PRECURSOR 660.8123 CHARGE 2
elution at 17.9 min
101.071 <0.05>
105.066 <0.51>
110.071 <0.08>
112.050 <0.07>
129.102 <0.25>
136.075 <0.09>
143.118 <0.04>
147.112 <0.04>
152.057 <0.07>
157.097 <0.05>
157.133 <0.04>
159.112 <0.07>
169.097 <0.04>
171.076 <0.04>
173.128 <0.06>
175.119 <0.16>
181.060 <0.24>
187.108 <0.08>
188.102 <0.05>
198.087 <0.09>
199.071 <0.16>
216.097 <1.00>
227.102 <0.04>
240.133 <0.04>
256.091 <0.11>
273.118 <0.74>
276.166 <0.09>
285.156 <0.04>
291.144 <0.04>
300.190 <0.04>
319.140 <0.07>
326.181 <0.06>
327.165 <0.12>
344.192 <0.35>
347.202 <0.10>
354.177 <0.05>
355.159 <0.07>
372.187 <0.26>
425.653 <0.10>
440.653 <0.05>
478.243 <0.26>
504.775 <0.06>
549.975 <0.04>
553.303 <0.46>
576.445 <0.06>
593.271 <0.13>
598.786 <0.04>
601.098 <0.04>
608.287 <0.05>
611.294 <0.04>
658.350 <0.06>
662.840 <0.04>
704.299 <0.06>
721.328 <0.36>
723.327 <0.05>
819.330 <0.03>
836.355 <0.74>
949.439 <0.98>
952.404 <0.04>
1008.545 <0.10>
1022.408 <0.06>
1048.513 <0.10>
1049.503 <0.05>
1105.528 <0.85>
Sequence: SQGVIDQDMATR - confident
PTMs: none
Precursor mass error: -3.0 ppm
Matched intensity: 69%
Bond coverage: 10 of 11
Source protein: Desmoplakin (DSP, P15924)
Precursor neutral mass: 1319.610 Da
Peak assignments: 175.119 y1, 276.166 y2, 347.202 y3, 478.243 y4, 593.271 y5, 721.328 y6, 836.355 y7, 949.439 y8, 1048.513 y9, 1105.528 y10, 216.097 b2, 273.118 b3, 372.187 b4, 704.299 y6-NH3, 819.330 y7-NH3, 608.287 y11-H2O++, 198.087 b2-H2O, 199.071 b2-NH3, 256.091 b3-NH3, 354.177 b4-H2O, 355.159 b4-NH3, 188.102 a2, 344.192 a4, 129.102 int GV-CO, 157.097 int GV, 285.156 int QGV, 101.071 Imm-Q

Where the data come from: Sample organism: Homo sapiens. The technique used to fragment the peptides was HCD.